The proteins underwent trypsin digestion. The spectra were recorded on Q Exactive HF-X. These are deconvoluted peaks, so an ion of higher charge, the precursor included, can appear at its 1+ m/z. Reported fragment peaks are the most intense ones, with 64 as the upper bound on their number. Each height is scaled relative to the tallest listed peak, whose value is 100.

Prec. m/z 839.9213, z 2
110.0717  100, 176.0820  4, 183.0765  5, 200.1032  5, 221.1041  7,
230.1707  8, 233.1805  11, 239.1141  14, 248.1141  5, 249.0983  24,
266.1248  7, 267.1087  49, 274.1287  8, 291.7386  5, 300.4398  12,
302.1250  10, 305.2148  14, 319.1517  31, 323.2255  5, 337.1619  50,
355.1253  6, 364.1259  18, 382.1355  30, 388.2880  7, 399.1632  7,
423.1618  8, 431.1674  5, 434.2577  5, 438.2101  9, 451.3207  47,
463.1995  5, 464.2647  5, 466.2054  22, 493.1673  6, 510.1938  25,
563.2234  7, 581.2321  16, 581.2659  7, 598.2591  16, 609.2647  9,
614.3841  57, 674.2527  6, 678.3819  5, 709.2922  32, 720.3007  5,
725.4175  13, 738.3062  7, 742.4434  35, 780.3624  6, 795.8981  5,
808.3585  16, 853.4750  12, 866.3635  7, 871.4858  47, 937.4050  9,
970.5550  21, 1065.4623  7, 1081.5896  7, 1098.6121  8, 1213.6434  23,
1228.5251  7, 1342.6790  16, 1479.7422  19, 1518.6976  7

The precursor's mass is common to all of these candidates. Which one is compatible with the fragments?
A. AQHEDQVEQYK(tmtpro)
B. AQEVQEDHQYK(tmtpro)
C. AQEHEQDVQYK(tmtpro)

Select A (AQHEDQVEQYK(tmtpro)). Number of matched b and y ions: 18 for A, 8 for B and 10 for C.

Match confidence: 0.99
Peak identities: 451.3207 is y1, 614.3841 is y2, 742.4434 is y3, 871.4858 is y4, 970.5550 is y5, 1098.6121 is y6, 1213.6434 is y7, 1342.6790 is y8, 1479.7422 is y9, 200.1032 is b2, 337.1619 is b3, 466.2054 is b4, 581.2321 is b5, 709.2922 is b6, 808.3585 is b7, 937.4050 is b8, 1065.4623 is b9, 1228.5251 is b10, 725.4175 is y3-NH3, 853.4750 is y4-H2O, 1081.5896 is y6-NH3, 795.8981 is y10-NH3++, 183.0765 is b2-NH3, 319.1517 is b3-H2O, 563.2234 is b5-H2O, 438.2101 is a4, 780.3624 is a7, 239.1141 is internal HE-CO, 249.0983 is internal HE-H2O, 266.1248 is internal QH, 267.1087 is internal HE, 364.1259 is internal HED-H2O, 382.1355 is internal HED, 510.1938 is internal QHED, 110.0717 is imm. H, 305.2148 is intact tag